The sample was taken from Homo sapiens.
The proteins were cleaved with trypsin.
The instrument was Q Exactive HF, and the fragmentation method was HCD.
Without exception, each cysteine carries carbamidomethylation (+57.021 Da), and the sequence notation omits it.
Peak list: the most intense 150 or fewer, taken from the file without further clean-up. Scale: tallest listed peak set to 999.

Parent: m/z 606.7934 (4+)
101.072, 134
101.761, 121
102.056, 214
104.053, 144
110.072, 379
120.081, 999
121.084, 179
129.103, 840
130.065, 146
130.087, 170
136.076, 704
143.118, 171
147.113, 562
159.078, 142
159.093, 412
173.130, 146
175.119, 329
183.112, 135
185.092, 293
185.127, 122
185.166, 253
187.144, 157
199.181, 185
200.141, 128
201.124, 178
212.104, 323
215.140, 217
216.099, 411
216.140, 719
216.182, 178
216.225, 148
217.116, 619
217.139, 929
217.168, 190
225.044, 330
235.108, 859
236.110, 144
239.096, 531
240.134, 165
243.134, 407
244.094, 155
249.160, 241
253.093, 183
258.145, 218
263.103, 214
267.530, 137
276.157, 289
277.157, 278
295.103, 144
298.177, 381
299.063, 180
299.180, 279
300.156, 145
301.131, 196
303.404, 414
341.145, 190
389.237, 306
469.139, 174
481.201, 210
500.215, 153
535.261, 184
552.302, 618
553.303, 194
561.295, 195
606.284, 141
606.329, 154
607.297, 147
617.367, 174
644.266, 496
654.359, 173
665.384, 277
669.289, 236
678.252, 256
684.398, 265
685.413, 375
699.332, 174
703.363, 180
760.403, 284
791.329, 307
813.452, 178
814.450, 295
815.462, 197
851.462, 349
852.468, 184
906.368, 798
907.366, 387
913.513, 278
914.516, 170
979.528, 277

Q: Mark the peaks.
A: 101.072 (Q immonium), 102.056 (E immonium), 110.072 (H immonium), 120.081 (F immonium), 121.084 (F immonium iso1), 129.103 (y1-H2O), 130.087 (y1-NH3), 136.076 (Y immonium), 147.113 (y1), 159.093 (W immonium), 235.108 (a2), 236.110 (a2 iso1), 258.145 (y2-H2O), 263.103 (b2), 276.157 (y2), 341.145 (int. PNE), 389.237 (y3), 481.201 (int. HDLD), 552.302 (y4), 553.303 (y4 iso1), 654.359 (y10 2+), 665.384 (y5), 678.252 (b5), 791.329 (b6), 851.462 (y6), 852.468 (y6 iso1), 906.368 (b7), 907.366 (b7 iso1), 979.528 (y7)

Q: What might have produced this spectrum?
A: DFYHDLDPNEAKQWLYLEK
Match probability: 0.99
Not ruled out: n/a